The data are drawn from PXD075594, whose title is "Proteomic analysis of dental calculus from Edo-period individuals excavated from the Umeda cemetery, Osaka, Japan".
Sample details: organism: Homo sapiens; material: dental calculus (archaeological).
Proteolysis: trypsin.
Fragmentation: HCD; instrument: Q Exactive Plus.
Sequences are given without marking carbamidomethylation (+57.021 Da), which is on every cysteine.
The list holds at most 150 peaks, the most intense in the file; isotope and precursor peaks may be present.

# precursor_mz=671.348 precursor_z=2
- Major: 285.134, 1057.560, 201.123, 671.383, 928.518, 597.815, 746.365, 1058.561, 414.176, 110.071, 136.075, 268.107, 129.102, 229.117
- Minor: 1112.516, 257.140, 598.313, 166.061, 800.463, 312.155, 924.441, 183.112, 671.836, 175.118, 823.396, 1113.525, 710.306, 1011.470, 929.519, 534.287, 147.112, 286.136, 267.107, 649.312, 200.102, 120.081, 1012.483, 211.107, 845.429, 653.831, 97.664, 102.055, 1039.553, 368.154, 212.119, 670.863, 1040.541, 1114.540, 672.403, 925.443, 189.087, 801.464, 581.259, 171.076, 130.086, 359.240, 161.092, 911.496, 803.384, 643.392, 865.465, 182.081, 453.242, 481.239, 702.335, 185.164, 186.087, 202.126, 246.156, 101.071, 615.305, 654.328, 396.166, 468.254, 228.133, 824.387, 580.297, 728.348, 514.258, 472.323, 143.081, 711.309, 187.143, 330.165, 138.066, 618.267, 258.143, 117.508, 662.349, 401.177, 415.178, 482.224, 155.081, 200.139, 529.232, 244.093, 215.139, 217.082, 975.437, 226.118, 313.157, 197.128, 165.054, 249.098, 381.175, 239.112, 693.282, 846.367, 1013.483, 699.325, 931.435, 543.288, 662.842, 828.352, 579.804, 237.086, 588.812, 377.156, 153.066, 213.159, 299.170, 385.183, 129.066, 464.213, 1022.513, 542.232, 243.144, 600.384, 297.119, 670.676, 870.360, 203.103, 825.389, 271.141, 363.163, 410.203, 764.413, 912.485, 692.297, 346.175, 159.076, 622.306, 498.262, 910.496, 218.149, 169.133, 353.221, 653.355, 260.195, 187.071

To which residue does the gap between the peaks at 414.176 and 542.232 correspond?
Between the peaks lies a gap of 128.056, matching glutamine (Q), for which the residue mass is 128.059.

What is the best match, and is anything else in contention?
FHEQEAQIIAR 99%

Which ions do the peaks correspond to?
285.134 b2, 1057.560 y9, 928.518 y8, 597.815 y10(2+), 1058.561 y9+i, 414.176 b3, 110.071 imm(H), 257.140 a2, 598.313 y10(2+)+i, 800.463 y7, 175.118 y1, 929.519 y8+i, 286.136 b2+i, 120.081 imm(F), 102.055 imm(E), 1039.553 y9-H2O, 1040.541 y9-NH3, 801.464 y7+i, 359.240 y3, 911.496 y8-NH3, 246.156 y2, 101.071 imm(Q), 396.166 b3-H2O, 472.323 y4, 258.143 a2+i, 415.178 b3+i, 588.812 y10-H2O(2+), 542.232 b4, 600.384 y5